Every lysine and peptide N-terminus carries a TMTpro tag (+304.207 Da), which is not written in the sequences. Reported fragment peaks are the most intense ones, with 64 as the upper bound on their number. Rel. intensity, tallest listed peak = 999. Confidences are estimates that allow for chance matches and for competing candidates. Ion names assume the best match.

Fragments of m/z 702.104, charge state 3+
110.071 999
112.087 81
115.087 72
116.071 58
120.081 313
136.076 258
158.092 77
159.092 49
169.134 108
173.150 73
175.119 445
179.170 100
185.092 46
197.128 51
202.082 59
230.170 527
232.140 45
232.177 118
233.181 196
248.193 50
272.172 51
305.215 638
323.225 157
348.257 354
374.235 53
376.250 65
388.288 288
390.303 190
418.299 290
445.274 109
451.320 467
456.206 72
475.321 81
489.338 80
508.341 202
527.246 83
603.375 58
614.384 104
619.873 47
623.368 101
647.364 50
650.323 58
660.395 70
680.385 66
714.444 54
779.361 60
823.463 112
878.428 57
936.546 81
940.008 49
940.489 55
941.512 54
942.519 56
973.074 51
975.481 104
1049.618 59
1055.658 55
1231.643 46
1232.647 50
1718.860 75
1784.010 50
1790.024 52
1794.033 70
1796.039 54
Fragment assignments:
451.320: y1
508.341: y2
623.368: y3
418.299: b1
475.321: b2
603.375: b3
660.395: b4
823.463: b5
936.546: b6
714.444: y7-NH3^2
390.303: a1
136.076: immonium Y
305.215: tag ion
Best match: IGQGYLIKDGK, near certain
PTMs: only the fixed ones | Formula: C78[13C]21H165N17[15N]6O25 | Calculated mass: 2103.2874 Da | Backbone bonds with an ion: 9 of 10 | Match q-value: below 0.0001 | Protein: Large ribosomal subunit protein uL3 (RPL3, P39023)

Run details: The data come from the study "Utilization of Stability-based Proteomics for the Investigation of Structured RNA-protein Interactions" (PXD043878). The sample material stems from Homo sapiens. Experimental condition: strain: LNCaP; material: nuclear lysate. The proteins had been digested by trypsin. The peptide ions were fragmented by HCD; the mass spectrometer was Orbitrap Exploris 480.